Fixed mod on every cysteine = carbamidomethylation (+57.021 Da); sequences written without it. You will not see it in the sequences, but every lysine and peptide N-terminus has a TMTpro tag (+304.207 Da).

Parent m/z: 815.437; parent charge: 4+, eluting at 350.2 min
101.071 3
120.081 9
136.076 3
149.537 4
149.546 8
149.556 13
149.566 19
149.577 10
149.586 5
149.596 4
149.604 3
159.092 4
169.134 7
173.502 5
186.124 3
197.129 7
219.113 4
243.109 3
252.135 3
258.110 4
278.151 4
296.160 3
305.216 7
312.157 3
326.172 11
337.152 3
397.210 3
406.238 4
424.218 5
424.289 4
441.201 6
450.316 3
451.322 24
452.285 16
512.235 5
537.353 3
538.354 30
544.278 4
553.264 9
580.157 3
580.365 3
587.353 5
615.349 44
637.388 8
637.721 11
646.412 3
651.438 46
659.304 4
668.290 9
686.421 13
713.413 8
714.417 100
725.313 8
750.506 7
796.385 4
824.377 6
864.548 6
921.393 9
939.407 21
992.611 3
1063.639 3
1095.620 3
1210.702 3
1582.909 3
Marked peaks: 101.071 [imm(Q)], 120.081 [imm(F)], 136.076 [imm(Y)], 169.134 [int(VP-CO)], 197.129 [int(VP)], 219.113 [int(AF)], 243.109 [int(QN)], 258.110 [int(QE)], 278.151 [int(PPT-H2O)], 296.160 [int(PPT)], 305.216 [intact tag], 312.157 [int(VDP)], 326.172 [int(PVE)], 397.210 [int(PVEA)], 424.218 [int(PPTQ)], 424.289 [a1], 441.201 [int(DPVE)], 451.322 [y1], 452.285 [b1], 538.354 [y2], 544.278 [int(PVEAF)], 553.264 [int(PPTQE)], 587.353 [a2], 615.349 [b2], 651.438 [y3], 668.290 [int(PPTQED)], 686.421 [a3], 714.417 [b3], 750.506 [y4], 864.548 [y5], 992.611 [y6], 1063.639 [y7]
Putative IDs:
1. FYVPPTQEDGVDPVEAFAQNVLSK, very likely, 90%
Mods: only the fixed ones
Formula: C137[13C]14H230N30[15N]4O45
Theoretical neutral mass: 3257.7105 Da
Share of listed intensity explained: 67%
Bond coverage: 10 of 23
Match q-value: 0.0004
Protein: FACT complex subunit SSRP1 (Ssrp1, Q08943)
Residues: 165-188

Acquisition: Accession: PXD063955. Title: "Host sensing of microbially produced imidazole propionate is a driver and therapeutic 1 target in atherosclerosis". Sample species: Mus musculus. Digestion enzyme: trypsin. How were the spectra acquired? On Orbitrap Fusion, using HCD.